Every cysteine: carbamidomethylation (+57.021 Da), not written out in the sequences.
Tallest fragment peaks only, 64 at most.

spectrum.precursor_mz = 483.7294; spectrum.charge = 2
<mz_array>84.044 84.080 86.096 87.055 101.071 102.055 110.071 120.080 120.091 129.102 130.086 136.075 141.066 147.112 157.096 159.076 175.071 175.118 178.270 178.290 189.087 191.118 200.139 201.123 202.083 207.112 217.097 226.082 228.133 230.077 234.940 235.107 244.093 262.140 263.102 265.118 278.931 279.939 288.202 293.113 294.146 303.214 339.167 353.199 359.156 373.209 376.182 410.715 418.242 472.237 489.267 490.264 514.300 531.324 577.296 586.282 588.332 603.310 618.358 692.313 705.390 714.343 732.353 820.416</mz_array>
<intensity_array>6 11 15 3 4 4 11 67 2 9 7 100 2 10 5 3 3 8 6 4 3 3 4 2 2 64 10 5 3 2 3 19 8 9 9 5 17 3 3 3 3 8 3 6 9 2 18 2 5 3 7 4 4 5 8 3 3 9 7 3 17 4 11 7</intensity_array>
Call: AYENLNDK, 99%
Modifications: none
Molecular formula: C41H63N11O16
Calculated mass: 965.4454 Da
Matched intensity: 60%
Bond coverage: 6 of 7
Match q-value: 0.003
Protein's organism: Homo sapiens
Precursor neutral mass: 965.444 Da
Specificity: one end was not made by the enzyme
Stretches of unproven order: A1-Y2
Annotated peaks: 84.04 (imm E-18); 84.08 (imm K-17); 86.10 (imm L/I); 87.06 (imm N); 102.06 (imm E); 129.10 (y1-18); 130.09 (y1-17); 136.08 (imm Y); 147.11 (y1); 200.14 (internal NL-28); 202.08 (internal ND-28); 207.11 (a2); 217.10 (b2-18); 226.08 (internal EN-18); 228.13 (internal NL); 230.08 (internal ND); 235.11 (b2); 244.09 (internal EN); 262.14 (y2); 265.12 (internal YE-28); 293.11 (internal YE); 359.16 (y3-17); 376.18 (y3); 472.24 (y4-17); 489.27 (y4); 586.28 (y5-17); 603.31 (y5); 714.34 (y6-18); 732.35 (y6)

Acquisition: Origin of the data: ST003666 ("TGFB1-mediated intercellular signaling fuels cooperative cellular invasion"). Material from Homo sapiens was analysed. Conditioned media from leader and follower cultures; label-free LC-MS/MS proteomics on Orbitrap Fusion Lumos, searched against human UniProtKB/Swiss-Prot. Protease used: trypsin. MS/MS on Thermo Orbitrap Fusion Lumos Tribrid, fragmentation by HCD.